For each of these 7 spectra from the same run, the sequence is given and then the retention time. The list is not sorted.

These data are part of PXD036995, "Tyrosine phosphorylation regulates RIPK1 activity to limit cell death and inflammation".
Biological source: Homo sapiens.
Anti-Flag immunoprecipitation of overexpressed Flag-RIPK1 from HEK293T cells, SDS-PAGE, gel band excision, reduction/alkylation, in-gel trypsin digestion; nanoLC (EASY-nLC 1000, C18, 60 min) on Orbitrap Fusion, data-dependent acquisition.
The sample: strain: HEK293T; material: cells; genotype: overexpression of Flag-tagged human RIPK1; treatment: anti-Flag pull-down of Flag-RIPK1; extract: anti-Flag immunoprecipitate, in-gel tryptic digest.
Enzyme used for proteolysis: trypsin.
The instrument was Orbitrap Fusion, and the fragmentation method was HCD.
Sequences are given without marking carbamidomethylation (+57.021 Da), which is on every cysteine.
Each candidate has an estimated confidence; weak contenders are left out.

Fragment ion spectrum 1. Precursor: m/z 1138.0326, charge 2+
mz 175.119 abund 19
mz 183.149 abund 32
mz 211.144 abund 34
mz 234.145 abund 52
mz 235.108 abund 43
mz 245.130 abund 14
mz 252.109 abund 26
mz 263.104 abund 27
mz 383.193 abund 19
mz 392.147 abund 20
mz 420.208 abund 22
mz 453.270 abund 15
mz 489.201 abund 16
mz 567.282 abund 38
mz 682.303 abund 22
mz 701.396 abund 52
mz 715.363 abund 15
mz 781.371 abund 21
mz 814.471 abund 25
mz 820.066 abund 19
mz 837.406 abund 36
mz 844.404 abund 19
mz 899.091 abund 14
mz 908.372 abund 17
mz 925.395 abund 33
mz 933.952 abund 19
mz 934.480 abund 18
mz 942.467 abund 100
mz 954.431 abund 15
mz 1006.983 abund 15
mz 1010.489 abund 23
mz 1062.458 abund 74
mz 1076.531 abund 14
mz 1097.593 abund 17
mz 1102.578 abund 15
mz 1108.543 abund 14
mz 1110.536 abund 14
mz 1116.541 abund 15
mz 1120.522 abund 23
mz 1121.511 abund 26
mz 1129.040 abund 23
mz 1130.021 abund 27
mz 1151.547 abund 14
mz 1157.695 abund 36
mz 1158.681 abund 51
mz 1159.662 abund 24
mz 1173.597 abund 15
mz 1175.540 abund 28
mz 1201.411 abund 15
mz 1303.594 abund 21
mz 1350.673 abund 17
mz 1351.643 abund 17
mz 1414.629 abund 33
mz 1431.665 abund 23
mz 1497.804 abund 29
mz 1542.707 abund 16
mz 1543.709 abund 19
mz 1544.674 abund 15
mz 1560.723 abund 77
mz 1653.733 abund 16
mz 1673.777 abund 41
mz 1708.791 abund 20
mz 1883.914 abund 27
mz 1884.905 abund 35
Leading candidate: DFEPILEQQIHQDDFGESK
Match confidence: secure
Alternatives: none close
Fragment matches: 183.149 -> internal PI-CO | 211.144 -> internal PI | 234.145 -> y2 | 235.108 -> a2 | 263.104 -> b2 | 392.147 -> b3 | 420.208 -> y4 | 453.270 -> internal EPIL | 489.201 -> b4 | 567.282 -> y5 | 682.303 -> y6 | 715.363 -> b6 | 837.406 -> y14 2+ | 844.404 -> b7 | 908.372 -> y8-NH3 | 925.395 -> y8 | 933.952 -> y16-NH3 2+ | 942.467 -> y16 2+ | 1006.983 -> y17 2+ | 1062.458 -> y9 | 1129.040 -> parent-H2O 2+ | 1175.540 -> y10 | 1303.594 -> y11 | 1350.673 -> b11 | 1414.629 -> y12-NH3 | 1431.665 -> y12 | 1542.707 -> y13-H2O | 1543.709 -> y13-H2O iso1 | 1560.723 -> y13 | 1673.777 -> y14 | 1708.791 -> b14 | 1883.914 -> y16 | 1884.905 -> y16 iso1
RT: 72.0 min

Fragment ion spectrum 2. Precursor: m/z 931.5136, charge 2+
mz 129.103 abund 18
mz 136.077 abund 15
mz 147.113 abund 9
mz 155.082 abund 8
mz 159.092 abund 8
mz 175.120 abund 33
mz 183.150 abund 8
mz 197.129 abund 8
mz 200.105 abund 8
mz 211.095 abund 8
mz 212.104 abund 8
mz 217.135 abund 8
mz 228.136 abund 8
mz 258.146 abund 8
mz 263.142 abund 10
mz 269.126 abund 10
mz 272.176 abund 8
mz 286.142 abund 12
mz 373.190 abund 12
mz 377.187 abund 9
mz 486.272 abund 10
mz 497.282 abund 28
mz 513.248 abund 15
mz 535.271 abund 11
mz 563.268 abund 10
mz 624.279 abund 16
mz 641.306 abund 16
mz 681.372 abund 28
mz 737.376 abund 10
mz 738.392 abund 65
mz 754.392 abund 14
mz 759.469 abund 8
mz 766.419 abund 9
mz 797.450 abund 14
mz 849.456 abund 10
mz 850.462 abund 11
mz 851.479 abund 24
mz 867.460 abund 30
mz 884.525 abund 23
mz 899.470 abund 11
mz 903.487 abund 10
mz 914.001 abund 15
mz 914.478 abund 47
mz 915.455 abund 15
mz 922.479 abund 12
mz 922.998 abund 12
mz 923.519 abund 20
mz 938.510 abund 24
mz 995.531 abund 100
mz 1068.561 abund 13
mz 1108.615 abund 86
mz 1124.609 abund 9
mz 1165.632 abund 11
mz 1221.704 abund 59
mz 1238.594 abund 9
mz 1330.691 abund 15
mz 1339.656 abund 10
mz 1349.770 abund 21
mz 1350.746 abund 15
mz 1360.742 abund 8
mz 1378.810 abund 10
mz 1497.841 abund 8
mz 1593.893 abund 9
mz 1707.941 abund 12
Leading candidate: GPGGPFQLLGSLGPSPGPAR
Match confidence: probable
Alternatives: none close
Fragment matches: 155.082 -> b2 | 175.120 -> y1 | 212.104 -> b3 | 258.146 -> internal LGS | 269.126 -> b4 | 373.190 -> internal PFQ | 486.272 -> internal PFQL | 497.282 -> y5 | 513.248 -> b6 | 624.279 -> b7-NH3 | 641.306 -> b7 | 681.372 -> y7 | 738.392 -> y8 | 754.392 -> b8 | 797.450 -> y16 2+ | 851.479 -> y9 | 922.998 -> parent-NH3 2+ | 938.510 -> y10 | 995.531 -> y11 | 1108.615 -> y12 | 1124.609 -> b12 | 1221.704 -> y13 | 1349.770 -> y14 | 1593.893 -> y16 | 1707.941 -> y18
RT: 88.2 min

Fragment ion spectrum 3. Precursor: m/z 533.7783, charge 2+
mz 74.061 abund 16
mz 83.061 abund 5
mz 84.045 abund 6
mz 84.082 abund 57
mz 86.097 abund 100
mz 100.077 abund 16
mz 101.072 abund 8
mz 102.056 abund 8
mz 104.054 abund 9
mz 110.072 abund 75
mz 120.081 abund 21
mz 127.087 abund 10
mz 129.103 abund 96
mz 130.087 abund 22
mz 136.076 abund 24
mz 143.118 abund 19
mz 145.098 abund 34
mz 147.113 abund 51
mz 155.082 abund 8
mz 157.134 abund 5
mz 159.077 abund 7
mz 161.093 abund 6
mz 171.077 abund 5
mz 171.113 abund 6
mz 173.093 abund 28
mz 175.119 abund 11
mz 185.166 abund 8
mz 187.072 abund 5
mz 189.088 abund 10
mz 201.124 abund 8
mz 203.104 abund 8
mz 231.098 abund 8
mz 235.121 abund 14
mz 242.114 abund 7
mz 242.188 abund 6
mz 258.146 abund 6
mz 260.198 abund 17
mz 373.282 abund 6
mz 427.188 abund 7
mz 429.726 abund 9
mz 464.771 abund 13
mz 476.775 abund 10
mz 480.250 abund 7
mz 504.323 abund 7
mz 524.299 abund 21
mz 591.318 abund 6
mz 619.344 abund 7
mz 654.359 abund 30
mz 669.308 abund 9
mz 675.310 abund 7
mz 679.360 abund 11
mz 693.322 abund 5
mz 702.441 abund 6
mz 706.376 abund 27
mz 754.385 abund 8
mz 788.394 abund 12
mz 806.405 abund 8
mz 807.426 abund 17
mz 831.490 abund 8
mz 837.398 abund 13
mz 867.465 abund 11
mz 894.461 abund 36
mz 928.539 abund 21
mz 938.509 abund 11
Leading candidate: ATSTSDMLLK
Match confidence: secure
Alternatives: none close
Fragment matches: 74.061 -> imm T | 84.082 -> imm K-NH3 | 86.097 -> imm L/I | 104.054 -> imm M | 129.103 -> y1-H2O | 130.087 -> y1-NH3 | 145.098 -> a2 | 147.113 -> y1 | 155.082 -> b2-H2O | 173.093 -> b2 | 242.114 -> b3-H2O | 242.188 -> y2-H2O | 260.198 -> y2 | 373.282 -> y3 | 504.323 -> y4 | 619.344 -> y5 | 706.376 -> y6 | 807.426 -> y7 | 894.461 -> y8
Likely also present: KALYALMEK (2+), giving 591.318 -> y5 | 754.385 -> y6 | 867.465 -> y7 | 938.509 -> y8
RT: 39.0 min

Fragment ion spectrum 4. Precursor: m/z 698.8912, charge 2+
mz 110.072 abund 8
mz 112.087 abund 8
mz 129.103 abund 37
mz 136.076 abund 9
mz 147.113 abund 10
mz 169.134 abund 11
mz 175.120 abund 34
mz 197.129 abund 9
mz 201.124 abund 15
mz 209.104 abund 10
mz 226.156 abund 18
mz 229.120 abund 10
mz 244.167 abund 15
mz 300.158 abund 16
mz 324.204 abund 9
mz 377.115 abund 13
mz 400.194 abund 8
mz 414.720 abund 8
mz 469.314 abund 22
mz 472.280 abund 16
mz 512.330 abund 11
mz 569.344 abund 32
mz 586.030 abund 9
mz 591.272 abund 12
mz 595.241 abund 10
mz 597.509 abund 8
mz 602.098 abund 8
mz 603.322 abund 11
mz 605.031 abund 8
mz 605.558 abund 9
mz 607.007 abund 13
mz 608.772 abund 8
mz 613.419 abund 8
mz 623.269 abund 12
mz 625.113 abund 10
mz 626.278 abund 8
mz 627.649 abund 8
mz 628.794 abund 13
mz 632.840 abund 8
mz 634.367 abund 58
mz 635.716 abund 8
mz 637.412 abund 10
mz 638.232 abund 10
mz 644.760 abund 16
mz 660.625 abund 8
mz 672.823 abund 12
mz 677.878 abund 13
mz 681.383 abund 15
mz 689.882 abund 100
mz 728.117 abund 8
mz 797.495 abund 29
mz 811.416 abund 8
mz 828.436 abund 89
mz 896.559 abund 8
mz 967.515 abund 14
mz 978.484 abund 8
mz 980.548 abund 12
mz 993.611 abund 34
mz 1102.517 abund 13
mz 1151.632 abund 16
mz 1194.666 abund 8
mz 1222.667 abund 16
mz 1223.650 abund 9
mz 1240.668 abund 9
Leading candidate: EVALRPQSVGGGAR
Match confidence: secure
Alternatives: none close
Fragment matches: 112.087 -> imm R-NH3 | 175.120 -> y1 | 201.124 -> a2 | 229.120 -> b2 | 300.158 -> b3 | 400.194 -> y5-NH3 | 414.720 -> y9 2+ | 569.344 -> b5 | 603.322 -> y7 | 634.367 -> y13 2+ | 689.882 -> parent-H2O 2+ | 811.416 -> y9-NH3 | 828.436 -> y9 | 967.515 -> y10-NH3 | 980.548 -> b9 | 1151.632 -> b12 | 1194.666 -> a13 | 1222.667 -> b13
RT: 31.2 min

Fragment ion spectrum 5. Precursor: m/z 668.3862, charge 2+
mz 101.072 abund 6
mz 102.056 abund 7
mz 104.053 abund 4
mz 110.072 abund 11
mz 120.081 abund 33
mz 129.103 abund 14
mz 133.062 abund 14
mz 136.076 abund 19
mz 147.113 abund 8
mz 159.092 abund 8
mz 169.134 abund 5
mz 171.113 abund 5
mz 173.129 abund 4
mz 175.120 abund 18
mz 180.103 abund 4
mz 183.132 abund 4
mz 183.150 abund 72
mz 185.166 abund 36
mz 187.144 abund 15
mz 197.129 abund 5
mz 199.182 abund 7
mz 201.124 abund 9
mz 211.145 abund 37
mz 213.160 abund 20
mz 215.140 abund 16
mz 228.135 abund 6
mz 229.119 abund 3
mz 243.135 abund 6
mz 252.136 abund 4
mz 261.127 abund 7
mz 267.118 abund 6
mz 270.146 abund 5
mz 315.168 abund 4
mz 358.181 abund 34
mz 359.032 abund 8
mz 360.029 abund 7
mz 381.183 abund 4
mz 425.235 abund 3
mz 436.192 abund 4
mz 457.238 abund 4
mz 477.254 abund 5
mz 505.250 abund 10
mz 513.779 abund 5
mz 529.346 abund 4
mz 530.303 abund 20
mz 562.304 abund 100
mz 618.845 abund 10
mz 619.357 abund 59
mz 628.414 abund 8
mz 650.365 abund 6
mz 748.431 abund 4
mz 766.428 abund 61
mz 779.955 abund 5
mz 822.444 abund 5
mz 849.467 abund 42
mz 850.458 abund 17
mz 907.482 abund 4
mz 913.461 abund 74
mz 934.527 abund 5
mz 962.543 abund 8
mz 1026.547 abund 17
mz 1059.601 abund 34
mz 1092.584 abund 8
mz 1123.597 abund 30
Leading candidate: VLPIM[+15.9949]FPALYR
Match confidence: secure
Alternatives: none close
Fragment matches: 104.053 -> imm M | 120.081 -> imm F | 136.076 -> imm Y | 175.120 -> y1 | 183.150 -> internal LP-CO | 185.166 -> a2 | 211.145 -> internal LP | 213.160 -> b2 | 261.127 -> internal IM[+15.9949] | 358.181 -> internal PIM[+15.9949] | 425.235 -> y7-CH4SO 2+ | 457.238 -> y7 2+ | 505.250 -> internal PIM[+15.9949]F | 513.779 -> y8 2+ | 530.303 -> y9-CH4SO 2+ | 562.304 -> y9 2+ | 618.845 -> y10 2+ | 619.357 -> y5 | 766.428 -> y6 | 849.467 -> y7-CH4SO | 913.461 -> y7 | 962.543 -> y8-CH4SO | 1026.547 -> y8 | 1059.601 -> y9-CH4SO | 1123.597 -> y9
RT: 88.1 min

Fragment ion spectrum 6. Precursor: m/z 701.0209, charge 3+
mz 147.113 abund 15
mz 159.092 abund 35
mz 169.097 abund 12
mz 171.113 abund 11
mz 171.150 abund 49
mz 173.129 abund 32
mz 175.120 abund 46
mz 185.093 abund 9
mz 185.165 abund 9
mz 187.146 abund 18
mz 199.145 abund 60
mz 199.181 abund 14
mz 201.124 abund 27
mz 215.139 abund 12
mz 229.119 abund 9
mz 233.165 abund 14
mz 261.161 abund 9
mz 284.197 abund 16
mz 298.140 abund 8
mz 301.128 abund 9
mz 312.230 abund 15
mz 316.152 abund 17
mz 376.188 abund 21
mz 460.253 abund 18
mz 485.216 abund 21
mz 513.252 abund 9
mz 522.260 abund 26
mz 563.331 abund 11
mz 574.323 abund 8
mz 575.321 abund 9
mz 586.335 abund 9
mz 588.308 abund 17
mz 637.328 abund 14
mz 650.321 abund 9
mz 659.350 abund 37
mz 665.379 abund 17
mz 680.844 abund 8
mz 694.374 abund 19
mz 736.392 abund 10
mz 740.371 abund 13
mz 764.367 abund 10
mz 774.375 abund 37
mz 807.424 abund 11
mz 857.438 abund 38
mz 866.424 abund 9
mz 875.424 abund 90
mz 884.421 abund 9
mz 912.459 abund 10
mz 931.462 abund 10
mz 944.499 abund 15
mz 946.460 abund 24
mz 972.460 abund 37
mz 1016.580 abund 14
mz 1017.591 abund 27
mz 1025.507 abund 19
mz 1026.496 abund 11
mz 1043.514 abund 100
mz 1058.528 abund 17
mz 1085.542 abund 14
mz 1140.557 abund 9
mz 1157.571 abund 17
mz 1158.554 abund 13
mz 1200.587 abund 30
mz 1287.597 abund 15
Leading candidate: VVIFDPSWNPATDAQAVDR
Match confidence: secure
Alternatives: none close
Fragment matches: 159.092 -> imm W | 169.097 -> internal PA | 171.113 -> internal AV | 171.150 -> a2 | 175.120 -> y1 | 185.093 -> internal PS | 199.145 -> b2 | 233.165 -> internal IF-CO | 261.161 -> internal IF | 301.128 -> internal WN | 312.230 -> b3 | 376.188 -> internal IFD | 460.253 -> y4 | 485.216 -> internal PSWN | 513.252 -> y10-H2O 2+ | 522.260 -> y10 2+ | 574.323 -> b5 | 588.308 -> y5 | 659.350 -> y6 | 764.367 -> y14 2+ | 774.375 -> y7 | 875.424 -> y8 | 944.499 -> b8 | 946.460 -> y9 | 1025.507 -> y10-H2O | 1026.496 -> y10-NH3 | 1043.514 -> y10 | 1058.528 -> b9 | 1157.571 -> y11
RT: 84.4 min

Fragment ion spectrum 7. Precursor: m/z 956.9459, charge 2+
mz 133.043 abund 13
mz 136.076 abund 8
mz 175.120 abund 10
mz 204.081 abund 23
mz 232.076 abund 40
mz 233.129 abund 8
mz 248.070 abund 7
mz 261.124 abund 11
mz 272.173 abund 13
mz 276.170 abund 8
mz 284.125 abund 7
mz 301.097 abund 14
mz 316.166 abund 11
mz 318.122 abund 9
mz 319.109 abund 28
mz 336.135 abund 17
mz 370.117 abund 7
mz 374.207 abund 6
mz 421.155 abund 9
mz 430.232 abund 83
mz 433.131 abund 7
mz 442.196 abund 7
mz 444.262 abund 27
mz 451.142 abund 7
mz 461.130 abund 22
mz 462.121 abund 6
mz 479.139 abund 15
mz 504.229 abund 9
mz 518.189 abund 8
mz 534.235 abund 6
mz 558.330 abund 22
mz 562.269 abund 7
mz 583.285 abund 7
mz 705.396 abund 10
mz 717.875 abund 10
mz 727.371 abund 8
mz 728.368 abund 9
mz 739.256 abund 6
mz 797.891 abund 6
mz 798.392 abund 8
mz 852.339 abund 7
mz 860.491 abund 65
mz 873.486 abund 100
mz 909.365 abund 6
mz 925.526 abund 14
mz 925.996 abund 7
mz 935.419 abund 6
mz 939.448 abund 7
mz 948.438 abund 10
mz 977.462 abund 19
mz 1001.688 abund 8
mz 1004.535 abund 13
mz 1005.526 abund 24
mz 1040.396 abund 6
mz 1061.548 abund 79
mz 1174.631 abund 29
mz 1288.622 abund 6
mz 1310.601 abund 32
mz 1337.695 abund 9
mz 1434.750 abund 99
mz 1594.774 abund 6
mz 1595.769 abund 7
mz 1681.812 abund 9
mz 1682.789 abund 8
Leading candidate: CASCPYLGMPAFKPGEK
Match confidence: secure
Alternatives: none close
Fragment matches: 133.043 -> a1 | 136.076 -> imm Y | 204.081 -> a2 | 232.076 -> b2 | 233.129 -> internal PY-CO | 248.070 -> internal SC | 261.124 -> internal PY | 276.170 -> internal FK | 284.125 -> internal PGE | 301.097 -> b3-H2O | 316.166 -> internal PAF | 319.109 -> b3 | 374.207 -> internal PYL | 421.155 -> internal CPY | 430.232 -> y4 | 444.262 -> internal PAFK | 451.142 -> a4 | 461.130 -> b4-H2O | 479.139 -> b4 | 558.330 -> y5 | 562.269 -> internal PYLGM | 705.396 -> y6 | 717.875 -> y13 2+ | 739.256 -> b6 | 797.891 -> y14 2+ | 798.392 -> y14 2+ iso1 | 852.339 -> b7 | 873.486 -> y8 | 909.365 -> b8 | 948.438 -> parent-NH3 2+ | 1004.535 -> y9 | 1040.396 -> b9 | 1061.548 -> y10 | 1174.631 -> y11 | 1337.695 -> y12 | 1434.750 -> y13 | 1594.774 -> y14 | 1595.769 -> y14 iso1 | 1681.812 -> y15
RT: 52.0 min